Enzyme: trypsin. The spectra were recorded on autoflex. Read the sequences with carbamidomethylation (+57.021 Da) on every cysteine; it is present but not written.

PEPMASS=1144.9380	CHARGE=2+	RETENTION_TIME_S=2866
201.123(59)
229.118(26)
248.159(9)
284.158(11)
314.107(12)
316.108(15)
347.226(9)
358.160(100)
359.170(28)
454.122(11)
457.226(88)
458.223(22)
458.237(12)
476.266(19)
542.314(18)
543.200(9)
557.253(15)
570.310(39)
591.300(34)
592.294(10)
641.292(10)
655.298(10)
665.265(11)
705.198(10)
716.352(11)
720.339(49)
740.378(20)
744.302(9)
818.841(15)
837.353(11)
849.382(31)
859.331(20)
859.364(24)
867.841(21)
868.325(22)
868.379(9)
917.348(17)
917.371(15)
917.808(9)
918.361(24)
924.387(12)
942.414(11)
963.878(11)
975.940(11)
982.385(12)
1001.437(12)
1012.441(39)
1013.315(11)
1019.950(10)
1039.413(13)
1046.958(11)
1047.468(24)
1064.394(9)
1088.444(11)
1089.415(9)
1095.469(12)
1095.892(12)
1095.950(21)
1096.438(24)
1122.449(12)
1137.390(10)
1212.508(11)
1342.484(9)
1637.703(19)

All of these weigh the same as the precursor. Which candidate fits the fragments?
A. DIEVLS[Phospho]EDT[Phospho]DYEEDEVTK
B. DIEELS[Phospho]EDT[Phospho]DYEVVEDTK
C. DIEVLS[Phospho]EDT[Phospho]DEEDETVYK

A.

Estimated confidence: high
Assignments: {"b(3)": 358.160, "b(4)": 457.226, "a(2)": 201.123, "y(6)": 720.339, "b(5)": 570.310, "y(8)": 1012.441, "y(5)": 591.300, "y(7)": 849.382, "b(2)": 229.118, "y(14)-H3PO4 2+": 867.841, "precursor-H3PO4 2+": 1095.950, "y(4)": 476.266, "a(5)": 542.314, "y(15)-H3PO4 2+": 917.371, "b(9)-H3PO4": 1064.394, "b(11)-H3PO4": 1342.484, "y(2)": 248.159, "y(3)": 347.226}